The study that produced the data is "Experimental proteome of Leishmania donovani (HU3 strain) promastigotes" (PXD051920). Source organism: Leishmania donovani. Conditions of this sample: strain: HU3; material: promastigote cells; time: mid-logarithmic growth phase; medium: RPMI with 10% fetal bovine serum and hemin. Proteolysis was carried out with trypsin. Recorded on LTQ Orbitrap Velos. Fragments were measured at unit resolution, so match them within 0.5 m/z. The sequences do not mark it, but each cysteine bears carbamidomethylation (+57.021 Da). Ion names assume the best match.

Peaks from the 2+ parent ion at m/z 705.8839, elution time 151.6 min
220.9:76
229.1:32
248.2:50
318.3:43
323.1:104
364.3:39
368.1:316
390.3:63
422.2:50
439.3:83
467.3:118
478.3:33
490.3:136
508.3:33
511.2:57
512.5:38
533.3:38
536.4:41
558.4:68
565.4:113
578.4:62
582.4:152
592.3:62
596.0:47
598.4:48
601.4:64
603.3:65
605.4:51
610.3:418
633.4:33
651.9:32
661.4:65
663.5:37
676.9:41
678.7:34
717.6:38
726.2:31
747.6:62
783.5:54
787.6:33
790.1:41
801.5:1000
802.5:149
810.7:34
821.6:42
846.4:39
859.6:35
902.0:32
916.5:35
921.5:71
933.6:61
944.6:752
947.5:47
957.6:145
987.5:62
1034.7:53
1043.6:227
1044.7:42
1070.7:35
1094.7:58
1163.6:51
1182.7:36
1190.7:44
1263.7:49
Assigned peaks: 248.2 (y2); 368.1 (b3); 439.3 (a4); 467.3 (b4); 490.3 (y4); 582.4 (a5); 592.3 (b5-18); 603.3 (y5); 610.3 (b5); 783.5 (y7-18); 801.5 (y7); 802.5 (y7 isotope); 921.5 (b8); 944.6 (y8); 1034.7 (b9); 1043.6 (y9); 1044.7 (y9 isotope); 1163.6 (b10); 1190.7 (y10)
Possible identities:
#1 GYFVE(me)PTIIETK, probability 0.90
Mods: methylation on E5
Error: +6.4 ppm
Matched intensity: 63%
Cleavages seen: 8 of 11
Order not shown by the fragments: G1-Y2, P6-T7, T11-K12